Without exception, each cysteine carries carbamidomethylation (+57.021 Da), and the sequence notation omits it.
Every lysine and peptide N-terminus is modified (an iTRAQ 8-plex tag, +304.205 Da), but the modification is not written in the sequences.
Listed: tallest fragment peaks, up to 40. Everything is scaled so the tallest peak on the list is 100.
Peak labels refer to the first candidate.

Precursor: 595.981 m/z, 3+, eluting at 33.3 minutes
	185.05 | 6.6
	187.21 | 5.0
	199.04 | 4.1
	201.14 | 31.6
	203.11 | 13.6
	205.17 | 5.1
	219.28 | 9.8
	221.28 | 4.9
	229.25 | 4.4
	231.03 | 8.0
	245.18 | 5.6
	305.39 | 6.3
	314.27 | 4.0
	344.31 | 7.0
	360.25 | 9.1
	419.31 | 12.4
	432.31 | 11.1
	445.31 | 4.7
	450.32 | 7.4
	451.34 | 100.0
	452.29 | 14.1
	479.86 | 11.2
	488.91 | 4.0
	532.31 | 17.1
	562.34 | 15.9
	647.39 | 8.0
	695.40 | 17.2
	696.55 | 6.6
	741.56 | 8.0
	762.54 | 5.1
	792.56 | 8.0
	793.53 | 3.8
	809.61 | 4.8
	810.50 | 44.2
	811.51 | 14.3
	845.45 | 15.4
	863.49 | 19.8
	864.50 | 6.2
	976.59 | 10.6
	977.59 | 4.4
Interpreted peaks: y1 at 451.34 | y3 at 695.40 | y4 at 810.50 | b1 at 419.31 | b2 at 532.31 | b3 at 647.39 | b4 at 762.54 | b5 at 863.49 | b5^2 at 432.31 | b6 at 976.59 | b6^2 at 488.91 | y2-18 at 562.34 | b5-18 at 845.45 | b6-18^2 at 479.86 | y1 13C at 452.29 | y3 13C at 696.55 | y4 13C at 811.51 | b5 13C at 864.50 | b6 13C at 977.59
Leading candidate: NLDDTIDDEK
ID confidence: 99%
Chemical formula: C61[13C]14H124N18[15N]2O29
Theoretical neutral mass: 1784.9253 Da
Matched intensity: 68%
Cleavages seen: 8 of 9
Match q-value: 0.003
Neutral mass: 1784.921 Da
Residues the ladder does not order: D8-E9

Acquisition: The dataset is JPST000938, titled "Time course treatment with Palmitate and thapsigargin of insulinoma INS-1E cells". The sample comes from Rattus rattus. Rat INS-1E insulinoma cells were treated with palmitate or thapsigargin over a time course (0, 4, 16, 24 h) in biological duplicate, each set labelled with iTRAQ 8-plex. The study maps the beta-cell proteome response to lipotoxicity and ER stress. Sample conditions: material: INS-1E insulinoma cells; strain: INS-1E. The protease here was trypsin. The instrument in this experiment was LTQ Orbitrap Velos; ions were fragmented by CID. Fragment masses are of low resolution, good to about 0.5 m/z.